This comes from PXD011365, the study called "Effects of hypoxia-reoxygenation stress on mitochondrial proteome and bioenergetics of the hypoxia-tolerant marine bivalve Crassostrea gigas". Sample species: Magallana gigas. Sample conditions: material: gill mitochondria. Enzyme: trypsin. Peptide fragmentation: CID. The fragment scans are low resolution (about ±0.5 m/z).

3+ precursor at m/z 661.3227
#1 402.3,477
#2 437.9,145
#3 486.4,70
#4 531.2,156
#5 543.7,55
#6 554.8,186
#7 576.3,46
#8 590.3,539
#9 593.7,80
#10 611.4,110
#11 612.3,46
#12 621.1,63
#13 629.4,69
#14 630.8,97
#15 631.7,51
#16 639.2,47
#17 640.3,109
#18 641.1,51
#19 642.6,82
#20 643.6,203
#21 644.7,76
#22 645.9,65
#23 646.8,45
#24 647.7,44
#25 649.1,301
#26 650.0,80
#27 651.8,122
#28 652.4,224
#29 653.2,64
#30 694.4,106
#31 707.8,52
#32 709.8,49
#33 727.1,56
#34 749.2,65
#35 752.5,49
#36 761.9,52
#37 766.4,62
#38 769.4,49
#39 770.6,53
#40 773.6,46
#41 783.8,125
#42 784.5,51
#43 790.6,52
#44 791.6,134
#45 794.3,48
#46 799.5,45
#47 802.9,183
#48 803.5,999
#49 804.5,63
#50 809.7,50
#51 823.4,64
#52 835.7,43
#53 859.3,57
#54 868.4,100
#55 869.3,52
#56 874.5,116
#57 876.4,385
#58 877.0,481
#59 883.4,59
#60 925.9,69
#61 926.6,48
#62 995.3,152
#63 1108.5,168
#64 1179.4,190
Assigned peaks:
| m/z | ion |
|---|---|
| 402.3 | y7 2+ |
| 437.9 | y8 2+ |
| 486.4 | b5 |
| 554.8 | b11 2+ |
| 590.3 | b12 2+ |
| 649.1 | b6 |
| 650.0 | b6 iso1 |
| 752.5 | b15 2+ |
| 803.5 | y7 |
| 804.5 | y7 iso1 |
| 874.5 | y8 |
| 995.3 | b10 |
| 1108.5 | b11 |
| 1179.4 | b12 |
Suggested sequence: AGDIEYDSSGLAPLNNFAK
Estimated probability: 90%
Mass error: +1.7 ppm | Share of listed intensity explained: 44% | Bonds covered: 6 of 18 | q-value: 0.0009 | Precursor neutral mass: 1980.946 Da